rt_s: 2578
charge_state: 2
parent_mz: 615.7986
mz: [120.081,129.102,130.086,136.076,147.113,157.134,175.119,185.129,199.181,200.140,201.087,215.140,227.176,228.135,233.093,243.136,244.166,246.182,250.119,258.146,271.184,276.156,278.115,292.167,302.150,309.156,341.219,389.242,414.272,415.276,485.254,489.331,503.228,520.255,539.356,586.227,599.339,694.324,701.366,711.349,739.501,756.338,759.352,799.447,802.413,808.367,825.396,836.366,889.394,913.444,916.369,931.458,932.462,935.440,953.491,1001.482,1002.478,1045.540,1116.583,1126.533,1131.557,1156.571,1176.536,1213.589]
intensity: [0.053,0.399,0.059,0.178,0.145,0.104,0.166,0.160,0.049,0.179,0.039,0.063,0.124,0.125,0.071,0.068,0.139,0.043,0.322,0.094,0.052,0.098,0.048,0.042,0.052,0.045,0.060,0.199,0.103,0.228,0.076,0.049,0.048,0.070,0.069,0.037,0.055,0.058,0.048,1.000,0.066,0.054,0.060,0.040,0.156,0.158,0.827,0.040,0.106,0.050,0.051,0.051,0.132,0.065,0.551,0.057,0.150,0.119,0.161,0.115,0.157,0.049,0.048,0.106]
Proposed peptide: NYKNPEYFR
Reliability: 99%
Lower-ranked matches: n/a
Mods: none; Calculated monoisotopic mass: 1229.5829 Da; Neutral mass: 1229.583 Da; Residues the ladder does not order: N1-Y2, Y7-F8
Peak identities: y1 = 175.119; y3 = 485.254; y5 = 711.349; y6 = 825.396; y7 = 953.491; b2 = 278.115; b4 = 520.255; b5^2+ = 309.156; y5-17 = 694.324; y6-17 = 808.367; b4-17 = 503.228; a2 = 250.119; internal YK = 292.167; immonium F = 120.081; immonium Y = 136.076

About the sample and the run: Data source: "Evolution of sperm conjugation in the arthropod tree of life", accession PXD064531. The sample: organism: Cuerna striata; material: spermatostyles (pooled from several males); extract: SDS-PAGE gel slice, in-gel tryptic digest; fraction: gel slice 2. Enzyme used for proteolysis: trypsin. The measurements were made on Orbitrap Fusion Lumos.